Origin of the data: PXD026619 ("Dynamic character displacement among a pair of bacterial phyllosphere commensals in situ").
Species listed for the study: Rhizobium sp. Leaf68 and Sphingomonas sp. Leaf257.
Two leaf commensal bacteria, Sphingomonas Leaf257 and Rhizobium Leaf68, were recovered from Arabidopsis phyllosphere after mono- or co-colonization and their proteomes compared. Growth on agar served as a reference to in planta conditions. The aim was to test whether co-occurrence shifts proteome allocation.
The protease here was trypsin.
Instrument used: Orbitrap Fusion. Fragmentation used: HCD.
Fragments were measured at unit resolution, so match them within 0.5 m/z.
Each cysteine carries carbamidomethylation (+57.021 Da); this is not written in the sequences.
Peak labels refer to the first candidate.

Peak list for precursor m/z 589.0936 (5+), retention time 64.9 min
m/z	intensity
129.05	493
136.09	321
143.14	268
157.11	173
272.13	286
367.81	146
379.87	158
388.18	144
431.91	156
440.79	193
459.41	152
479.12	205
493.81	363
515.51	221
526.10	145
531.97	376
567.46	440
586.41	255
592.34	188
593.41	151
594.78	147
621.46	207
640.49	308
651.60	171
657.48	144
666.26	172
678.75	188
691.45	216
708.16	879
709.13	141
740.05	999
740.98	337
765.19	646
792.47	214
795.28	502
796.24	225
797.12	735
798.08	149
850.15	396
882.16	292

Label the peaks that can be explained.
y5 515.51, y6 586.41, y12++ 691.45, y13++ 740.05, y13+++ 493.81, y14++ 797.12, y14+++ 531.97, y16++ 882.16, y17+++ 621.46, y18+++ 640.49, b3 388.18, b5 666.26, b6 795.28, y1-H2O 157.11, Y immonium 136.09, b6 M+1 796.24

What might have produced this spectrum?
1. YSHYDELDGVGINPNRHQLM(ox)AGLGLR	0.99

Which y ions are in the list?
y5, y6, y12, y13, y14, y16, y17 and y18.

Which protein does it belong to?
Outer membrane beta-barrel protein (N4G62_04105, A0ABU5LMQ3, Sphingomonas sanguinis), residues 176 to 201.

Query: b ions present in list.
b3, b5 and b6.